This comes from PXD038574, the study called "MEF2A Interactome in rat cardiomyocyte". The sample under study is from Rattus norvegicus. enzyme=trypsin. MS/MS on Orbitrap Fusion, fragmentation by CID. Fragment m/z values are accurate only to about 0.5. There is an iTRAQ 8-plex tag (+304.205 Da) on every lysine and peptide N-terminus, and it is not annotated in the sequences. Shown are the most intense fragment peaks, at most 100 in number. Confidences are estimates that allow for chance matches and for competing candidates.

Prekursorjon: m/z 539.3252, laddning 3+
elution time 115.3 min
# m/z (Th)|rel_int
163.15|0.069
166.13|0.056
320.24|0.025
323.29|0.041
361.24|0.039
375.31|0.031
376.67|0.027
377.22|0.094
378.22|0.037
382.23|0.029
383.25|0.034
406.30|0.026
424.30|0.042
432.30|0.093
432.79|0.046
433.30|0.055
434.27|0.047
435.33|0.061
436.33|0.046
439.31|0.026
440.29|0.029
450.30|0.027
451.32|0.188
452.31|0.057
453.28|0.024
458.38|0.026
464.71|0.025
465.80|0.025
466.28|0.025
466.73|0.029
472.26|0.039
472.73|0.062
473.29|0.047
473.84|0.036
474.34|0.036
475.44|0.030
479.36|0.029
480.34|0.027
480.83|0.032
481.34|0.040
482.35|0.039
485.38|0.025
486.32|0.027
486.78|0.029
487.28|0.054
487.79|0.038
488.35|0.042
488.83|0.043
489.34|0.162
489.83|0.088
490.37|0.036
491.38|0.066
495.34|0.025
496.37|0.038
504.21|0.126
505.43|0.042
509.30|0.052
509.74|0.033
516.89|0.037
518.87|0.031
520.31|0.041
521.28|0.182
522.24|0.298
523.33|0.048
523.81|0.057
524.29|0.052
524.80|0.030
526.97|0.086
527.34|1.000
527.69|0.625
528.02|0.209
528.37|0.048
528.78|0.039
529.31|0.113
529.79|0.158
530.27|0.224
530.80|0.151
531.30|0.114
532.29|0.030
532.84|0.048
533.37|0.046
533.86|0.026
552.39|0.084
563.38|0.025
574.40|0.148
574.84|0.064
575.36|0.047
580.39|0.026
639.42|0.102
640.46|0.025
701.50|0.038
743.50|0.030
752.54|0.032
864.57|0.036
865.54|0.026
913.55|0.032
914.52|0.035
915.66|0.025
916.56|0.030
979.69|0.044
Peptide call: WPLYLSTK
Confidence: highly likely, 90%
Elemental formula: C64[13C]14H122N16[15N]2O18
Monoisotopic mass: 1614.9595 Da
Precursor error: -3.5 ppm
Neutral mass: 1614.954 Da
Order not fixed by the main ion series: P2-L3
Assigned peaks: {"377.22": "y4^2", "451.32": "y1", "452.31": "y1 iso1", "489.34": "b5^2", "491.38": "b1", "552.39": "y2", "574.40": "b7-18^2", "639.42": "y3", "640.46": "y3 iso1", "701.50": "b3", "752.54": "y4", "864.57": "b4"}